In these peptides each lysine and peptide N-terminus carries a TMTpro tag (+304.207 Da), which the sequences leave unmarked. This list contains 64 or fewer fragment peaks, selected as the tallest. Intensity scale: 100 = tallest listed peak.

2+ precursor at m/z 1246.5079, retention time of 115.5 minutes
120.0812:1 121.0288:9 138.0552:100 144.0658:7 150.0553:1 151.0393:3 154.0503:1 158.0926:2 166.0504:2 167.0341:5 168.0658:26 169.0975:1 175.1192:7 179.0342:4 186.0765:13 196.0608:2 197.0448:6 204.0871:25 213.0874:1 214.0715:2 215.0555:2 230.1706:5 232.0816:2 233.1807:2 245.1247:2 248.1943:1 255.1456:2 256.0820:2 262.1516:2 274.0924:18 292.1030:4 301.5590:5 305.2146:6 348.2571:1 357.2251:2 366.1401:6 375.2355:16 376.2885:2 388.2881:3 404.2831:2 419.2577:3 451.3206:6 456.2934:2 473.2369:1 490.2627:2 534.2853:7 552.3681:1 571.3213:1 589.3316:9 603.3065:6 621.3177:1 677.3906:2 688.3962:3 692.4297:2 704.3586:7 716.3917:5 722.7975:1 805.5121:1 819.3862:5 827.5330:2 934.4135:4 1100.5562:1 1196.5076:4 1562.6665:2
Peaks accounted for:
120.0812 → imm F
158.0926 → y1-NH3+
175.1192 → y1+
245.1247 → y2-NH3+
262.1516 → y2+
305.2146 → whole tag
357.2251 → y3-H2O+
375.2355 → y3+
419.2577 → b1+
473.2369 → y4-NH3+
490.2627 → y4+
534.2853 → b2+
571.3213 → y5-H2O+
589.3316 → y5+
603.3065 → b3-H2O+
621.3177 → b3+
704.3586 → y6+
716.3917 → b4-H2O+
819.3862 → y7+
934.4135 → y8+
1196.5076 → y10+
Plausible peptides:
* NDSLS[+79.9663]S[+79.9663]LDFDDDDVDLSR, 0.40
* NDS[+79.9663]LSS[+79.9663]LDFDDDDVDLSR, 0.30
* NDS[+79.9663]LS[+79.9663]SLDFDDDDVDLSR, 0.25
These differ only in where the modification sits.
Species: Mus musculus
Measured neutral mass: 2491.001 Da

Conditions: Organism of origin: Mus musculus. Digestion protease: trypsin. Measured on Q Exactive HF (HCD).